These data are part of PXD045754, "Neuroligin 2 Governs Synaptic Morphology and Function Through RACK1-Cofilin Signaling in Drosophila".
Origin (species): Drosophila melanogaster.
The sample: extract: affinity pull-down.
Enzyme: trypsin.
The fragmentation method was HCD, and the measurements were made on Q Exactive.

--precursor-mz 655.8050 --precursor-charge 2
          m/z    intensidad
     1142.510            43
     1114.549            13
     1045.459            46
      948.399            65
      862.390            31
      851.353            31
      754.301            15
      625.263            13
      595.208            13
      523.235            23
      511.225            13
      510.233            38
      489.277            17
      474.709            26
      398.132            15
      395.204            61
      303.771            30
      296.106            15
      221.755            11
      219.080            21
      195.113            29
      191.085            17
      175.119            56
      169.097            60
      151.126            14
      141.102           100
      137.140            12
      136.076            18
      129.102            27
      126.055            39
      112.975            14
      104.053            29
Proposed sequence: APPPPPEDDGYR - 99%
Calculated monoisotopic mass: 1309.5939 Da | Precursor error: +1.2 ppm | Bond coverage: 9 of 11 | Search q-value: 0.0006 | From protein: Flightin (fln, P35554) | Location: 65-76 | Species: Drosophila melanogaster | Precursor neutral mass: 1309.595 Da | Order taken from the database: A1-P2, G10-Y11
Ion assignments: 141.10 a2, 948.40 y8, 395.20 y3, 169.10 b2, 175.12 y1, 1045.46 y9, 1142.51 y10, 510.23 y4, 851.35 y7, 195.11 internal-PP, 474.71 y8 2+, 523.24 y9 2+, 136.08 immonium Y, 754.30 y6, 625.26 y5